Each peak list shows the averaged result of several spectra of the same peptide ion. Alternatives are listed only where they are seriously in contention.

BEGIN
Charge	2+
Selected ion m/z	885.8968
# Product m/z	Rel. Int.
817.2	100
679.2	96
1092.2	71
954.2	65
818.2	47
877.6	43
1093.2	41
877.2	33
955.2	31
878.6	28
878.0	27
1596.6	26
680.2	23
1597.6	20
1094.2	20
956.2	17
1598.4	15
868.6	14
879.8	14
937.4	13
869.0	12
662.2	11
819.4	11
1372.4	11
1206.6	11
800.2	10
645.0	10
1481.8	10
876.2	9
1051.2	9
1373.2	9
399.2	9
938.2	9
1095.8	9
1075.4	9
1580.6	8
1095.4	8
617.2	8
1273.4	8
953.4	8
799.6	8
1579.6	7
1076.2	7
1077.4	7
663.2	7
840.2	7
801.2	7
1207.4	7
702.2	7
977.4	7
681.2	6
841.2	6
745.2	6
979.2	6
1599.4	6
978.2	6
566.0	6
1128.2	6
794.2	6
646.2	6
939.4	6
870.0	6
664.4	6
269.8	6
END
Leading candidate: RLEVFGDC[+57.0215]DNFQDR (0.99)
Mods: carbamidomethylation on C8 | Theoretical neutral mass: 1769.7791 Da | Explained intensity: 65% | Backbone bonds with an ion: 9 of 13 | Organism: Danio rerio | Order taken from the database: R1-E3, F11-D13
Ion assignments:
b3+ 399.2
a5+ 617.2
b5+ 645.0
y5-NH3+ 662.2
y5+ 679.2
y5+ iso1 680.2
b6+ 702.2
y6+ 794.2
b7-NH3+ 800.2
b7-NH3+ iso1 801.2
b7+ 817.2
b7+ iso1 818.2
parent-NH3++ 877.6
y7+ 954.2
y7+ iso1 955.2
b8+ 977.4
y8-H2O+ 1051.2
b9-NH3+ 1075.4
b9+ 1092.2
b9+ iso1 1093.2
b10+ 1206.6
b10+ iso1 1207.4
y10+ 1273.4
y11+ 1372.4
b13-NH3+ 1579.6
b13-NH3+ iso1 1580.6
b13+ 1596.6
b13+ iso1 1597.6

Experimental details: The sample under study is from Danio rerio. Fragmentation by CID. Expect fragment mass errors of up to 0.5 m/z.